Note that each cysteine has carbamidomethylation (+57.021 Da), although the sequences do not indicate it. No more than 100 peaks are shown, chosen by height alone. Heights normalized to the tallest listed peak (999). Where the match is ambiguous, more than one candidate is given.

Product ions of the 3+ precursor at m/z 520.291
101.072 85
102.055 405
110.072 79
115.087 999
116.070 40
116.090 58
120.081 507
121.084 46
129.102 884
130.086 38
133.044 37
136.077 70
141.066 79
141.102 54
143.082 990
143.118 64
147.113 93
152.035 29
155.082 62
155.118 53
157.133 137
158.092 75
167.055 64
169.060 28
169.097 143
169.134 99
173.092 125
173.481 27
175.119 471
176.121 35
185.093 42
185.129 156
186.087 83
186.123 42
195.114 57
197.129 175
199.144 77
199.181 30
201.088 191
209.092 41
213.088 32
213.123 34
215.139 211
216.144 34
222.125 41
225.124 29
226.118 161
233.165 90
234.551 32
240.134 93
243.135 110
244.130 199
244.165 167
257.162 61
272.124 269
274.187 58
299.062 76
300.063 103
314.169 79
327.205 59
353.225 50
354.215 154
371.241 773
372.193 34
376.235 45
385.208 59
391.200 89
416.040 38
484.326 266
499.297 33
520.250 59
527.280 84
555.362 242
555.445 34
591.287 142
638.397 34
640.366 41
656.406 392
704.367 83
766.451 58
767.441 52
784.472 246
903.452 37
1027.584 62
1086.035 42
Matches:
1. AAELFDKQTALPVR [99%]
Calculated mass: 1557.8515 Da | Bonds covered: 11 of 13 | Organism: Cupriavidus necator | Observed mass: 1557.851 Da | Order not fixed by the main ion series: D6-K7
Peak labels: 175.119 -> y1, 274.187 -> y2, 371.241 -> y3, 186.123 -> y3^2, 484.326 -> y4, 555.362 -> y5, 656.406 -> y6, 784.472 -> y7, 1027.584 -> y9, 143.082 -> b2, 272.124 -> b3, 385.208 -> b4, 903.452 -> b8, 158.092 -> y1-17, 257.162 -> y2-17, 354.215 -> y3-17, 638.397 -> y6-18, 766.451 -> y7-18, 767.441 -> y7-17, 115.087 -> a2, 244.130 -> a3, 155.082 -> internal-TA-18, 157.133 -> internal-AL-28, 169.134 -> internal-PV-28, 173.092 -> internal-TA, 185.129 -> internal-AL, 197.129 -> internal-PV, 201.088 -> internal-AE, 215.139 -> internal-EL-28, 225.124 -> internal-EL-18, 243.135 -> internal-EL, 314.169 -> internal-AEL, 391.200 -> internal-FDK, 101.072 -> imm Q, 102.055 -> imm E, 120.081 -> imm F, 116.090 -> a2+i, 121.084 -> imm F+i, 176.121 -> y1+i, 216.144 -> internal-EL-28+i

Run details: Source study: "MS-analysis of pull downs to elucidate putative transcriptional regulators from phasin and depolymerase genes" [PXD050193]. In terms of species, the sample is from Cupriavidus necator H16. Conditions of this sample: strain: Re2058/pCB113 (derived from H16); material: promoter pull-down eluate from crude protein extract; medium: mineral salts medium with canola oil and urea; treatment: promoter DNA pull-down. Proteolysis was carried out with trypsin. Acquisition instrument: Q Exactive HF. Peaks come from MaxQuant's processed lists, in which most multiply charged fragments are given as 1+.